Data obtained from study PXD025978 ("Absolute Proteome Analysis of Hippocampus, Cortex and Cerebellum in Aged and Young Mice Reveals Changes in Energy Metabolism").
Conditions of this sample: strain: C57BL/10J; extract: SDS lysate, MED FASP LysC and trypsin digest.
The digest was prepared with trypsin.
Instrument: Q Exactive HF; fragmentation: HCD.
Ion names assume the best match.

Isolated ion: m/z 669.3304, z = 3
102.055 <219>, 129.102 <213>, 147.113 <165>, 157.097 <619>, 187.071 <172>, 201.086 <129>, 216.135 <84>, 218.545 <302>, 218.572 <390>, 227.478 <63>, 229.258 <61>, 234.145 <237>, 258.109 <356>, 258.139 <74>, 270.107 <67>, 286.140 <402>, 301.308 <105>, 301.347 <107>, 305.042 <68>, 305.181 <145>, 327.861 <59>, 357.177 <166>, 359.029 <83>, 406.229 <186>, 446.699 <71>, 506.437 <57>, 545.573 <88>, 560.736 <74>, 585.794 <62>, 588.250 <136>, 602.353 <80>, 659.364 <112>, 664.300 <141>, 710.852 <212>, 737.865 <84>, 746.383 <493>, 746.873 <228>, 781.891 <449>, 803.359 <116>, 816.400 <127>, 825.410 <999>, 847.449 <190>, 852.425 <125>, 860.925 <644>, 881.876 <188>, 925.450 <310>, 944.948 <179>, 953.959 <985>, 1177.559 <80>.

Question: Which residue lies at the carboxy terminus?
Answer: Lysine, written K.

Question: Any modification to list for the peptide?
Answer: No, there is none to report.

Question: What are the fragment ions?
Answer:
y1 +K	147.11
y2 +S	234.15
y3 +A	305.18
y4 +T	406.23
y6 +PV	602.35
y7 +G	659.36
y9 +TS	847.45
y12 +QSD	1177.56
y14++ +SR	710.85
y16++ +AA	781.89
y17++ +S	825.41
y18++ +A	860.93
y19++ +E	925.45
y20++ +G	953.96
b2 +VG	157.10
b3 +E	286.14
b4 +A	357.18
y2-H2O	216.14
y15-NH3++	737.87
y17-H2O++	816.40
y20-H2O++	944.95
a2	129.10
internal-GE	187.07
internal-EA	201.09
internal-GEA	258.11
E immonium	102.06

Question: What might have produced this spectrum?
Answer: VGEASAASRQSDTSGPVTASK
ID confidence: 99%